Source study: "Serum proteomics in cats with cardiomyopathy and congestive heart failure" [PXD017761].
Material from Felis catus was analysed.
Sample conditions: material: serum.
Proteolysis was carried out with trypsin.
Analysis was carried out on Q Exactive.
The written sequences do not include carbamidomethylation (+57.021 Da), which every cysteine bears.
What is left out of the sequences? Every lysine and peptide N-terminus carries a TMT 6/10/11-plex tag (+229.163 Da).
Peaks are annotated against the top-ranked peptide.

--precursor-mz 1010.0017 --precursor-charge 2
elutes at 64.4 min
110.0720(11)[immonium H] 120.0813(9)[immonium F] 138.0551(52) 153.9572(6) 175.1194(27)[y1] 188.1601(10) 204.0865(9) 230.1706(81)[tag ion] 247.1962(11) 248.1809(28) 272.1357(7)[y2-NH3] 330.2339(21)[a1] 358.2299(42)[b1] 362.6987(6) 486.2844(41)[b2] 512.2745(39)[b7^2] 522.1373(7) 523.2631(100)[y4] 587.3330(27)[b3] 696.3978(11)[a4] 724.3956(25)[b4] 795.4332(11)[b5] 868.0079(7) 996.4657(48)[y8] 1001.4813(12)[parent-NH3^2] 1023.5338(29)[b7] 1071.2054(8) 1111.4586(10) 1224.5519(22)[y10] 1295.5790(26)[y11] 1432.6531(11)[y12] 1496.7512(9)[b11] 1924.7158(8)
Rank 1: QQTHALDVMQDSFNR [confident]
Precursor error: +2.3 ppm
Explained intensity: 79%
Bonds covered: 8 of 14
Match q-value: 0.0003
Protein: Clusterin (CLU, A0ABI7ZKA1)
Location: 178-192
Taxon: Felis catus
Precursor neutral mass: 2017.989 Da
Residues whose order the peaks leave open: L6-D7, V8-D11, S12-N14